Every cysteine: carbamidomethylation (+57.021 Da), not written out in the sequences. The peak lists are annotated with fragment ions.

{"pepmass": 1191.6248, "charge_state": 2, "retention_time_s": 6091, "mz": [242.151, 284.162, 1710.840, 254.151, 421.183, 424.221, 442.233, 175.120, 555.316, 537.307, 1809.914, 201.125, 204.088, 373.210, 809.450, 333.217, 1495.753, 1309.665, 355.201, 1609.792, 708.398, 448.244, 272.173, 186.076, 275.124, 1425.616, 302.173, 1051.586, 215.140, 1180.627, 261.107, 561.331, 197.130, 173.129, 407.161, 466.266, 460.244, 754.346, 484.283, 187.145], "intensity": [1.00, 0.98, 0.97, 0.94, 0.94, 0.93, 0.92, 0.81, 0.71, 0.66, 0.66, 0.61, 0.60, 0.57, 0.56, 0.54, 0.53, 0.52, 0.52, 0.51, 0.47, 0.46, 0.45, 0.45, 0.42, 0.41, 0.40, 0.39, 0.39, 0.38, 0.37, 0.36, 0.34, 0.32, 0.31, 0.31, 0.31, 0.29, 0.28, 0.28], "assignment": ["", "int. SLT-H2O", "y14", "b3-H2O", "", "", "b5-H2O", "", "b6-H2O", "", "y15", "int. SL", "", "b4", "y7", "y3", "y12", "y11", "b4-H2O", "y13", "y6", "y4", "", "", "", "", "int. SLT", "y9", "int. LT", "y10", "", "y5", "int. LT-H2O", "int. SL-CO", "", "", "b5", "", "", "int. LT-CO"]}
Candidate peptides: {"ASLTSIVTNWEENKTFLDSVK": "confident, 99%"}
Modifications: none; Elemental formula: C106H168N26O36; Calculated monoisotopic mass: 2381.2115 Da; Error: +9.9 ppm; Bond coverage: 14 of 20

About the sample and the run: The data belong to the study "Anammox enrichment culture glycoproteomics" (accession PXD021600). The study's record names Candidatus Kuenenia stuttgartensis and Candidatus Brocadia sapporoensis. Recorded for this sample: material: enrichment culture biomass. Digest: trypsin. Measured on Q Exactive (HCD).